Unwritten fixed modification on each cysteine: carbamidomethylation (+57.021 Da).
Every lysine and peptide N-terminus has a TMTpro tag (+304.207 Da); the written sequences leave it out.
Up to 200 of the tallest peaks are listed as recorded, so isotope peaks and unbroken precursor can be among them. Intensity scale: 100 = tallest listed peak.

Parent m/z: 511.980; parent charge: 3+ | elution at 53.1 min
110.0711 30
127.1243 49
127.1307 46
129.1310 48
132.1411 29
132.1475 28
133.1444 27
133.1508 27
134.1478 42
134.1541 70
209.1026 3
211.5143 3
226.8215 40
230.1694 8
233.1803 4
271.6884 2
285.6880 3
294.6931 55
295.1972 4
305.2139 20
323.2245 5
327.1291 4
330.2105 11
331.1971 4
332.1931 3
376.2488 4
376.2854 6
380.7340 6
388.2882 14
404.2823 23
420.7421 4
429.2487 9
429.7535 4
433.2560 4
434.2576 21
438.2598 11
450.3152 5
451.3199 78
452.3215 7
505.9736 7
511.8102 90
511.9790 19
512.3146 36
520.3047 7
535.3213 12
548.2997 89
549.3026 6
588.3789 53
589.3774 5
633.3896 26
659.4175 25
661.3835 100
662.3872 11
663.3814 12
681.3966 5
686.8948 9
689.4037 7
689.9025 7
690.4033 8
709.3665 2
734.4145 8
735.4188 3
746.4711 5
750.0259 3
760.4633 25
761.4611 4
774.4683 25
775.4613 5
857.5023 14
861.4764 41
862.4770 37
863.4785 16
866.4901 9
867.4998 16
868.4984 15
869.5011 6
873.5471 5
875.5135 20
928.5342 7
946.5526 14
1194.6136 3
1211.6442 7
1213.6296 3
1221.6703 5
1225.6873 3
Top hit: ENLLTAHK [secure]
PTMs: only the fixed ones; Elemental formula: C56[13C]14H118N14[15N]4O19; Monoisotopic mass: 1532.9172 Da; Matched intensity: 67%; Precursor neutral mass: 1532.918 Da; Order taken from the database: none
Identified fragments: 661.3835 = b3, 548.2997 = b2, 451.3199 = y1, 134.1541 = tag reporter, 294.6931 = y2(2+), 588.3789 = y2, 127.1243 = tag reporter, 129.1310 = tag reporter, 127.1307 = tag reporter, 134.1478 = tag reporter, 110.0711 = imm H, 132.1411 = tag reporter, 132.1475 = tag reporter, 133.1508 = tag reporter, 133.1444 = tag reporter, 633.3896 = a3, 760.4633 = y4, 659.4175 = y3, 774.4683 = b4, 434.2576 = b1, 305.2139 = tag ion, 875.5135 = b5, 511.9790 = precursor(3+), 857.5023 = b5-H2O, 946.5526 = b6, 662.3872 = b3 iso1, 330.2105 = y3(2+), 520.3047 = a2, 505.9736 = precursor-H2O(3+), 452.3215 = y1 iso1, 928.5342 = b6-H2O, 549.3026 = b2 iso1, 380.7340 = y4(2+), 589.3774 = y2 iso1, 746.4711 = a4, 873.5471 = y5, 295.1972 = y2(2+) iso1, 761.4611 = y4 iso1, 209.1026 = int. AH

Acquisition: Biological source: Bdellovibrio bacteriovorus HD100. Conditions of this sample: strain: HD100 and K-12 MG1655; material: cell pellet; genotype: wild type; medium: Ca/HEPES buffer. The sample was digested using trypsin. Spectrometer: Orbitrap Fusion Lumos.